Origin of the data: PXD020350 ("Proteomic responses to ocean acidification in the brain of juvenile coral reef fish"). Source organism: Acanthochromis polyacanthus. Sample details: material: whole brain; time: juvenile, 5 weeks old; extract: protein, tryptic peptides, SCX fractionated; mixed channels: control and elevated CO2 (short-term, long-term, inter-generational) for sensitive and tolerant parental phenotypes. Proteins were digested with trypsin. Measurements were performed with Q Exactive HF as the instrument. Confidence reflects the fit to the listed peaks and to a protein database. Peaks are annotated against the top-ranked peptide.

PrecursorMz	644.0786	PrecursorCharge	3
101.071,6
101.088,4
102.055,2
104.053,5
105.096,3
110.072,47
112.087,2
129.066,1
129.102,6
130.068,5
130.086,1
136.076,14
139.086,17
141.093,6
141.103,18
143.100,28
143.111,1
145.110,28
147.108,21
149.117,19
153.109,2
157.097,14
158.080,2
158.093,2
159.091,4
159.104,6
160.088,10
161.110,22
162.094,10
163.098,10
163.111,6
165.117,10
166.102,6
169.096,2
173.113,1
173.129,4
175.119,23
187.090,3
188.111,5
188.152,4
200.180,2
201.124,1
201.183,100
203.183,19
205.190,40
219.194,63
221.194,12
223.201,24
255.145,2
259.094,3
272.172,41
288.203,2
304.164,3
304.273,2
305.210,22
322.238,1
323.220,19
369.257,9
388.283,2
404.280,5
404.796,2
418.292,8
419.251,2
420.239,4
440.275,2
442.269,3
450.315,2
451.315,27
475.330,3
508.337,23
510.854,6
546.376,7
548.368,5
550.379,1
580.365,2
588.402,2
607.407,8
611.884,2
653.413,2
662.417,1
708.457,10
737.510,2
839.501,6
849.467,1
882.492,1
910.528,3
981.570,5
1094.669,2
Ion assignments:
ion	m/z
imm(M)	104.053
whole tag	305.210
b1^2	369.257
y1	451.315
b3^2	475.330
y2	508.337
b4^2	510.854
b5^2	546.376
y3	607.407
b6^2	611.884
b7-H2O^2	653.413
b7^2	662.417
y4	708.457
b1	737.510
y5	839.501
y6	910.528
y7	981.570
y8	1094.669
Top candidate: [+304.2054]-K[+304.2054]VIAAMTVGK[+304.2054]
P(correct): 90%
Other possibilities: none
Monoisotopic mass: 1929.2213 Da | Error: -3.8 ppm | Bond coverage: 9 of 9 | Observed mass: 1929.214 Da